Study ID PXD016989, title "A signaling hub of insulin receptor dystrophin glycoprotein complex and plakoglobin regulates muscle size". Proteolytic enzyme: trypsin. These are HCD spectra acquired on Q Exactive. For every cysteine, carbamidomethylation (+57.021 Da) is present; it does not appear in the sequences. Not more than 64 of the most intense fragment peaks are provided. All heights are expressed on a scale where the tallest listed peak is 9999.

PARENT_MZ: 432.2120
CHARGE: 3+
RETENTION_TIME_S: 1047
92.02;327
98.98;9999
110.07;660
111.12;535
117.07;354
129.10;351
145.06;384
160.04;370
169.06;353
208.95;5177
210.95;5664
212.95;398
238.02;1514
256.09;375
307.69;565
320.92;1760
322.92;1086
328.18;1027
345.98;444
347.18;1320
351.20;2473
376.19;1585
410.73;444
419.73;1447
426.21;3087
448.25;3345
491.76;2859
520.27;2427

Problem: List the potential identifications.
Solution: [Gln->pyro-Glu]-QGSGSGHSPSRVR
Confidence in the match: 99%

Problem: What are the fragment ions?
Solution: 448.25 y8 2+, 426.21 precursor-H2O 3+, 491.76 y9 2+, 351.20 y6 2+, 520.27 y10 2+, 376.19 y11 3+, 419.73 y7 2+, 347.18 y10 3+, 110.07 immonium H, 307.69 y5 2+, 410.73 y7-H2O 2+, 256.09 b3, 169.06 b2